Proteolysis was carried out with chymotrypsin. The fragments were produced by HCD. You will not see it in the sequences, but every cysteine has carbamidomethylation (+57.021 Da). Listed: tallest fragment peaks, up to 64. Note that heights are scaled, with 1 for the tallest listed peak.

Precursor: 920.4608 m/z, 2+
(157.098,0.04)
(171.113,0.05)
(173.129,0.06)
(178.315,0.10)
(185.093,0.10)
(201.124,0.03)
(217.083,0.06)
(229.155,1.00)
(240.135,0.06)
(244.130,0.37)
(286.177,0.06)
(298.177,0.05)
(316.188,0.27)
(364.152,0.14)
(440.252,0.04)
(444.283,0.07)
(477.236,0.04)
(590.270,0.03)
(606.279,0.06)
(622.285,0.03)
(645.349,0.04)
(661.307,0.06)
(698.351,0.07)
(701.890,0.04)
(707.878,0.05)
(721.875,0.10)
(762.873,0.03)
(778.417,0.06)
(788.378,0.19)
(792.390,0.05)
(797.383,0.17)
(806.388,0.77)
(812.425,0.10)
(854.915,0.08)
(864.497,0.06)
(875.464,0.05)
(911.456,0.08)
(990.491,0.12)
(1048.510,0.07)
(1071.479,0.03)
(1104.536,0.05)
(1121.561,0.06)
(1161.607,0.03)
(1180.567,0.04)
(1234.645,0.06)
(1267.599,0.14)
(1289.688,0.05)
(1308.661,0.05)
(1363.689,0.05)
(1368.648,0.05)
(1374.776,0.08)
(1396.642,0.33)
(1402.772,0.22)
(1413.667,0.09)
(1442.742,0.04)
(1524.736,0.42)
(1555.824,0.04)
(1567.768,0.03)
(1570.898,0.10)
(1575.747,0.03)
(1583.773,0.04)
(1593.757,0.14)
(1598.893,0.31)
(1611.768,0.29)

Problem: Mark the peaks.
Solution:
y2 +PL 229.155
y3 +S 316.188
y4 +K 444.283
y10 1121.561
y11 +I 1234.645
y12 +E 1363.689
y14(2+) +FL 812.425
b2 +TD 217.083
b3 +F 364.152
b4 +L 477.236
b5 +E 606.279
b7 +IR 875.464
b8 +D 990.491
b10 +GG 1104.536
b11 +Y 1267.599
b12 +E 1396.642
b13 +K 1524.736
b13(2+) 762.873
b14 +S 1611.768
b14(2+) 806.388
b15(2+) +P 854.915
y3-H2O 298.177
b14-H2O 1593.757
b14-H2O(2+) 797.383
a12 1368.648
a14 1583.773
precursor-H2O(2+) 911.456
SP-CO internal 157.098
SP internal 185.093

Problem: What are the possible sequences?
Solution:
  TDFLEIRDGGYEKSPL, 99%
Likely also present: HSHIDAPKDIASGLIGPL (2+), giving y3 286.177, b5 590.270, b6 661.307, b14 1442.742, b15 1555.824